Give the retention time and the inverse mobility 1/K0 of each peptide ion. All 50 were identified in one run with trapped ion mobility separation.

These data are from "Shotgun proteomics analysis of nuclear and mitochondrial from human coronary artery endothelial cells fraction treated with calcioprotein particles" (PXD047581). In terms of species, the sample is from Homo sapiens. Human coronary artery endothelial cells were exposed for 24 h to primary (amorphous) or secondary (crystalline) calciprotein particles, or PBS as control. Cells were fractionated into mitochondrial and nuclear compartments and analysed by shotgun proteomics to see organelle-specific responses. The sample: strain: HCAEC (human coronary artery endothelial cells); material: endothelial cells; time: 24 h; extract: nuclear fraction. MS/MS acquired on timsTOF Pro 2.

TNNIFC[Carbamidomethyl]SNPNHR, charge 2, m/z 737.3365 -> 1/K0 0.976, RT 11.5 min
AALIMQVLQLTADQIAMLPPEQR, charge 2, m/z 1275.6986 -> 1/K0 1.333, RT 54.5 min
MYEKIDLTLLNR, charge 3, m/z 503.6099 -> 1/K0 0.808, RT 35.3 min
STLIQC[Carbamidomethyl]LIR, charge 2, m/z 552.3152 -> 1/K0 0.871, RT 36.4 min
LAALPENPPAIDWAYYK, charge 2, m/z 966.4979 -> 1/K0 1.162, RT 44.8 min
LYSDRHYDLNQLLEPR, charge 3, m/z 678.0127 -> 1/K0 0.902, RT 31.2 min
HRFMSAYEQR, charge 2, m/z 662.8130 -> 1/K0 0.943, RT 9.1 min
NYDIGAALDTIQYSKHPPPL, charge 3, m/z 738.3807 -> 1/K0 0.922, RT 43.0 min
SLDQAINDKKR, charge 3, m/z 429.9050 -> 1/K0 0.725, RT 8.2 min
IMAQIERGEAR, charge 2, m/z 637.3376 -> 1/K0 0.937, RT 11.4 min
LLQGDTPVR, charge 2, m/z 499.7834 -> 1/K0 0.832, RT 15.1 min
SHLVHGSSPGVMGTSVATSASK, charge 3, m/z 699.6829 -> 1/K0 0.992, RT 13.8 min
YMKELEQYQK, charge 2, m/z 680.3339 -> 1/K0 0.966, RT 13.3 min
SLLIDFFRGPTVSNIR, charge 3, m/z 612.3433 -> 1/K0 0.820, RT 47.0 min
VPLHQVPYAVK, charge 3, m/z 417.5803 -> 1/K0 0.785, RT 17.5 min
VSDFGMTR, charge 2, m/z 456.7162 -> 1/K0 0.788, RT 15.0 min
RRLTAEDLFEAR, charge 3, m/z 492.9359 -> 1/K0 0.792, RT 21.9 min
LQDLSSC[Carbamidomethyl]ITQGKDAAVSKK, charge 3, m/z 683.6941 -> 1/K0 0.952, RT 18.0 min
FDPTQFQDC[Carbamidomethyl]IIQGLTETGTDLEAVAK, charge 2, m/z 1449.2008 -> 1/K0 1.403, RT 53.4 min
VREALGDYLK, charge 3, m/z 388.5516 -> 1/K0 0.724, RT 19.9 min
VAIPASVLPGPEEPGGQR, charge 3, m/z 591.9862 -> 1/K0 0.808, RT 34.9 min
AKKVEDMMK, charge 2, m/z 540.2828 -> 1/K0 0.869, RT 7.9 min
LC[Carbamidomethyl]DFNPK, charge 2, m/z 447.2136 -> 1/K0 0.809, RT 13.0 min
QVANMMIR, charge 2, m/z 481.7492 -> 1/K0 0.821, RT 17.7 min
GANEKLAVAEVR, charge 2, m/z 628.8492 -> 1/K0 0.952, RT 13.1 min
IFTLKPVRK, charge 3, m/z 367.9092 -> 1/K0 0.694, RT 12.9 min
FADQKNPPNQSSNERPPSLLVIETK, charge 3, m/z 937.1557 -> 1/K0 1.023, RT 26.7 min
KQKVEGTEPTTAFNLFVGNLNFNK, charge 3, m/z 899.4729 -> 1/K0 0.989, RT 43.7 min
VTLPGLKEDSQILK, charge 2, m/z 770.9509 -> 1/K0 1.107, RT 31.8 min
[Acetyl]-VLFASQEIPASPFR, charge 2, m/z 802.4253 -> 1/K0 1.058, RT 51.9 min
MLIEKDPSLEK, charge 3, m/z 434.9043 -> 1/K0 0.750, RT 17.7 min
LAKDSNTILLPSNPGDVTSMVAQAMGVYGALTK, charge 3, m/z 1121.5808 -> 1/K0 1.125, RT 52.9 min
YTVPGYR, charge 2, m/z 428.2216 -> 1/K0 0.771, RT 15.5 min
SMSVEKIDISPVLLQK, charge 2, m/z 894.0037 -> 1/K0 1.144, RT 38.5 min
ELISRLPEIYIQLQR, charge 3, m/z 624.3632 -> 1/K0 0.876, RT 43.8 min
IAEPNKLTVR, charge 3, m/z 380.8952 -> 1/K0 0.779, RT 12.8 min
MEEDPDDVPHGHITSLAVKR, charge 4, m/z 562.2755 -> 1/K0 0.864, RT 18.7 min
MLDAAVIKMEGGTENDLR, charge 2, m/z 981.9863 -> 1/K0 1.232, RT 32.0 min
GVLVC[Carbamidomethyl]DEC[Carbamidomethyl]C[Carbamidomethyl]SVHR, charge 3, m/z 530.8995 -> 1/K0 0.810, RT 13.8 min
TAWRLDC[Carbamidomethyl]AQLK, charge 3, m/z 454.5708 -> 1/K0 0.738, RT 22.6 min
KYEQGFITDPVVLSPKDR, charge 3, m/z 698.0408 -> 1/K0 0.954, RT 29.1 min
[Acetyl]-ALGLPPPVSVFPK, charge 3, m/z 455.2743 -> 1/K0 0.762, RT 35.3 min
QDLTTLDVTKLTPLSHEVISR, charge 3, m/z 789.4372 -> 1/K0 1.039, RT 41.7 min
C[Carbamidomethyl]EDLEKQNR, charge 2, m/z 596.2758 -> 1/K0 0.864, RT 7.3 min
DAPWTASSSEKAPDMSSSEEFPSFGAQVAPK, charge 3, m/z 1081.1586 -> 1/K0 1.060, RT 40.5 min
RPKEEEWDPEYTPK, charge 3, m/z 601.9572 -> 1/K0 0.875, RT 14.3 min
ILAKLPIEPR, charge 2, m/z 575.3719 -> 1/K0 0.970, RT 26.2 min
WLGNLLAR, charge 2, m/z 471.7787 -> 1/K0 0.840, RT 35.7 min
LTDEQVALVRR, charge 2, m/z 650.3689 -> 1/K0 0.976, RT 16.1 min
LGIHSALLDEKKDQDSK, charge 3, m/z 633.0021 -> 1/K0 0.897, RT 14.7 min